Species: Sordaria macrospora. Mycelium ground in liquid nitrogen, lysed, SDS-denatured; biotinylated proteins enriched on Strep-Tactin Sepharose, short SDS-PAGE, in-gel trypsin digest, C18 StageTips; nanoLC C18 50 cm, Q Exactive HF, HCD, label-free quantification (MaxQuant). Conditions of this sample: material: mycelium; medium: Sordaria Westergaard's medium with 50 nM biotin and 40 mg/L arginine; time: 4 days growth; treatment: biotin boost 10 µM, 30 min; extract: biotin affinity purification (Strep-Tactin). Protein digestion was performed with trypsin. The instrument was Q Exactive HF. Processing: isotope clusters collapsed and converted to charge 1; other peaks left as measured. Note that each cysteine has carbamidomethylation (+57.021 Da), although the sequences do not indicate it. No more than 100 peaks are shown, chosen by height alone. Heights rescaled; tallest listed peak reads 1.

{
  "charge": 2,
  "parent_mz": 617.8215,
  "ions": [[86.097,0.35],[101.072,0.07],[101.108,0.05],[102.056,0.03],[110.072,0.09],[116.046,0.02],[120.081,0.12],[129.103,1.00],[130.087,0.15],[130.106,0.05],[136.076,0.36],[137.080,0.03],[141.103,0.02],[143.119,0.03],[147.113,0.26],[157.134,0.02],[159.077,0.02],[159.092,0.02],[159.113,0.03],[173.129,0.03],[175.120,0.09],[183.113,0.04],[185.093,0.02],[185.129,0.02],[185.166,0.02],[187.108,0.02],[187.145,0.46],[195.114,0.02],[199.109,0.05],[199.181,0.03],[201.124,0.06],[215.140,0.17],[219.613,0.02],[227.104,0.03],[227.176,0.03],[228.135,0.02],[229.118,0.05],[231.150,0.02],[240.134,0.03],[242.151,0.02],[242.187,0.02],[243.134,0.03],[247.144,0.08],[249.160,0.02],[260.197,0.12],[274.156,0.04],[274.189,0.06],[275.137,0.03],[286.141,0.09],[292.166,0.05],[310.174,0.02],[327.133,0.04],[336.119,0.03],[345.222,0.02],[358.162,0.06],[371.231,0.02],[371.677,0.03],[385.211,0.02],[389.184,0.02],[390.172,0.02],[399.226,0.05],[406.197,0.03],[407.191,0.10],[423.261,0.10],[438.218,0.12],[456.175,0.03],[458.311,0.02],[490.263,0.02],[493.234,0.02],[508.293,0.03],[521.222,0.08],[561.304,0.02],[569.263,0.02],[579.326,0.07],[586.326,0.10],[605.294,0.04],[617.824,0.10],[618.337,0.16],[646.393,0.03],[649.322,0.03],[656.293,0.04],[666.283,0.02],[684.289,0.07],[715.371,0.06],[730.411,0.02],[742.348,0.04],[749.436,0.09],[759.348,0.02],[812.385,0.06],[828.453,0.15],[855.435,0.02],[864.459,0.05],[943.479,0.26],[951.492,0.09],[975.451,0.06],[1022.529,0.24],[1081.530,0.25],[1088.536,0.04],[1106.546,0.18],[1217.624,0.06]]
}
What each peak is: 86.097 [imm(L/I)], 101.108 [a1], 102.056 [imm(E)], 129.103 [y1-H2O], 130.087 [y1-NH3], 130.106 [y1-H2O isotope], 136.076 [imm(Y)], 137.080 [imm(Y) isotope], 147.113 [y1], 242.187 [y2-H2O], 260.197 [y2], 274.156 [b2-H2O], 275.137 [b2-NH3], 292.166 [b2], 358.162 [internal N(+0.98)LE], 389.184 [b3-H2O], 406.197 [internal LEY], 407.191 [b3], 423.261 [y3], 456.175 [internal EYY], 521.222 [internal YN(+0.98)LE], 569.263 [internal LEYY], 586.326 [y4], 617.824 [precursor++], 649.322 [b5], 715.371 [y5], 812.385 [b6], 828.453 [y6], 943.479 [y7], 975.451 [b7], 1088.536 [b8], 1106.546 [y8]
Possible peptides:
1. KYN(+0.98)LEYYLK (confidence 0.99)
PTMs: deamidation on N3
Elemental formula: C60H87N11O17
Mass error: +0.2 ppm
Matched intensity: 52%
Species: Sordaria macrospora
Precursor neutral mass: 1233.628 Da
Residues whose order the peaks leave open: none